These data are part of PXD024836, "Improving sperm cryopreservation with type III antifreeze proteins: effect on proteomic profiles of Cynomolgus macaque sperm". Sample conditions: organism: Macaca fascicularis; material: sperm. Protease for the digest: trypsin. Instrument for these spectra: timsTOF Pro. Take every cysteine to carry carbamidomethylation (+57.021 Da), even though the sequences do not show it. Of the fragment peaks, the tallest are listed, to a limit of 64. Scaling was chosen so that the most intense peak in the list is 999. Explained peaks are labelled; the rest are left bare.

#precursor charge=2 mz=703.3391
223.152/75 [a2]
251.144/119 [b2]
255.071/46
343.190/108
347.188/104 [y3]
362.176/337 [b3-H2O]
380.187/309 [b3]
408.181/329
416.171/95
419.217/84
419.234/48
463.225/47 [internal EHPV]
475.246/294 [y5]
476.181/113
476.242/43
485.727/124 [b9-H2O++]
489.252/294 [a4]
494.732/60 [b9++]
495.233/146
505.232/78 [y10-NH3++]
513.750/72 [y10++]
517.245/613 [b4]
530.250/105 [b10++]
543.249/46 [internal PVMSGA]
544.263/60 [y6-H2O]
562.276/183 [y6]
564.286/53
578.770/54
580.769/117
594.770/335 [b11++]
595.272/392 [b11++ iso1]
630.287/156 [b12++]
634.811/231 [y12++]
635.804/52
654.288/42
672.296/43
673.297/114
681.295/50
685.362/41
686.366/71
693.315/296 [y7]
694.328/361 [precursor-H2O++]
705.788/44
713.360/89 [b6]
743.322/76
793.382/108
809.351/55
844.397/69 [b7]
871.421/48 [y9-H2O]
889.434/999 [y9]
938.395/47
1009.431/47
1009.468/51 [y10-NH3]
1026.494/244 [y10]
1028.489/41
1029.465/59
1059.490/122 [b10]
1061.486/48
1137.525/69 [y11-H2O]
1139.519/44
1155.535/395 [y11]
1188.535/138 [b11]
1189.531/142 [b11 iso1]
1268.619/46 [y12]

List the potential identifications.
HIEHPVMSGAEAK - 0.99

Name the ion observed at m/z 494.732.
The m/z 494.732 peak is b9++, meaning the first 9 residues (HIEHPVMSG), charge 2+.

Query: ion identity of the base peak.
m/z: 889.434 | Ion: y9 | Description: the last 9 residues (PVMSGAEAK), charge 1+

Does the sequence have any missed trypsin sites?
Zero.